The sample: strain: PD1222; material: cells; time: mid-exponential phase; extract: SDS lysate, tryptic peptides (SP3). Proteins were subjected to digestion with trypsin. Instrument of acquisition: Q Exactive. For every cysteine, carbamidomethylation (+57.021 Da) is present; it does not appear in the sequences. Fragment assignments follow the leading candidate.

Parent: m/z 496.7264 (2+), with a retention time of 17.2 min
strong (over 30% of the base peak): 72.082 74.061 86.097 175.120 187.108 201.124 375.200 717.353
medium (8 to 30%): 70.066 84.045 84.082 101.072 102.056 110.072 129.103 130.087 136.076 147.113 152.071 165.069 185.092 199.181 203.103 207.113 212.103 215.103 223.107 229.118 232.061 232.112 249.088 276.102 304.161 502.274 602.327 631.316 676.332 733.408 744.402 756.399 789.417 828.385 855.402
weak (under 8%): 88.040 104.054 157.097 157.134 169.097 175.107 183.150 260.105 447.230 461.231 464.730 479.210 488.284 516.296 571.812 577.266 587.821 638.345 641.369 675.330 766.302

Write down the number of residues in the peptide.
The peptide has 8 residues.

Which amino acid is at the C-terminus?
Arginine, R.

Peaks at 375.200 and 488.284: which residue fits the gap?
gap=113.084; residue=leucine or isoleucine (L/I); residue mass=113.084

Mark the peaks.
- y1, 175.120
- y2, 304.161
- y3, 375.200
- y4, 488.284
- y5, 602.327
- y6, 717.353
- b2, 276.102
- y7-17, 828.385
- b2-64, 212.103
- prec-64(2+), 464.730
- imm(E-18), 84.045
- imm(L/I), 86.097
- imm(D), 88.040
- imm(Q), 101.072
- imm(E), 102.056
- imm(M), 104.054

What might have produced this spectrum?
M[+15.9949]QDNLAER [0.99]

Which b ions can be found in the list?
b2.